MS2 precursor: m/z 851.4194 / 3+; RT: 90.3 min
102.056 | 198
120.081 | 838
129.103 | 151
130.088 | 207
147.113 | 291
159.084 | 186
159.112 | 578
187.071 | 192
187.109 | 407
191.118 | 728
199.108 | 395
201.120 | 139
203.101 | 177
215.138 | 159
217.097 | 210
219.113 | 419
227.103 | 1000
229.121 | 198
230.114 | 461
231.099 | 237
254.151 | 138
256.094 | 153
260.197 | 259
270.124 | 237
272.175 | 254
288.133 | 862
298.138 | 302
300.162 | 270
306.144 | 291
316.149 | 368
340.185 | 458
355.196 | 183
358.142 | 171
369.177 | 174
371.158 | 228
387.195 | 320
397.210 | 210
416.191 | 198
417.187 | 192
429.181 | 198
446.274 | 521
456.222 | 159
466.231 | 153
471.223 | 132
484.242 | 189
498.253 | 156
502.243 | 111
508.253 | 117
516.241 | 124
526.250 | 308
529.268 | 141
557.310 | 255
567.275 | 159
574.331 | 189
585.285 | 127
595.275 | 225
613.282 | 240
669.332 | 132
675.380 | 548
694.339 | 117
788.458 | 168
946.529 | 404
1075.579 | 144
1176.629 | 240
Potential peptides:
#1 AFSVEMPELGESVTEGTITQWLK (very strong, 99%)
Mods: none | Mass error: -6.0 ppm | Intensity explained: 51% | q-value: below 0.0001 | From protein: Dihydrolipoyllysine-residue acetyltransferase component of pyruvate dehydrogenase complex (aceF, Q8NNJ2) | Residues: 2-24 | Species: Corynebacterium glutamicum | Observed mass: 2551.236 Da | Residues the ladder does not order: A1-F2, V4-V13, G16-T17
Peak assignments:
y1+: 147.113
y2+: 260.197
y3+: 446.274
y4+: 574.331
y5+: 675.380
y6+: 788.458
y8+: 946.529
y9+: 1075.579
y10+: 1176.629
b2+: 219.113
b3+: 306.144
y1-H2O+: 129.103
y1-NH3+: 130.088
y4-NH3+: 557.310
b3-H2O+: 288.133
b5-H2O+: 516.241
a2+: 191.118
internal-SVE-H2O: 298.138
internal-SVE: 316.149
internal-PEL: 340.185
internal-EMP: 358.142
internal-TQW: 416.191
internal-MPEL: 471.223
internal-PELGE: 526.250
internal-PELGES: 613.282
Imm-E: 102.056
Imm-F: 120.081

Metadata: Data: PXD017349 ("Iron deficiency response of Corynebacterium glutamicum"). Sample: Corynebacterium glutamicum ATCC 13032. Conditions of this sample: strain: ATCC 13032; genotype: wild type; material: cells; medium: glucose minimal medium; time: late exponential phase; treatment: regular iron; dose: 36 µM iron. Proteins were digested with trypsin. Instrument used: TripleTOF 6600.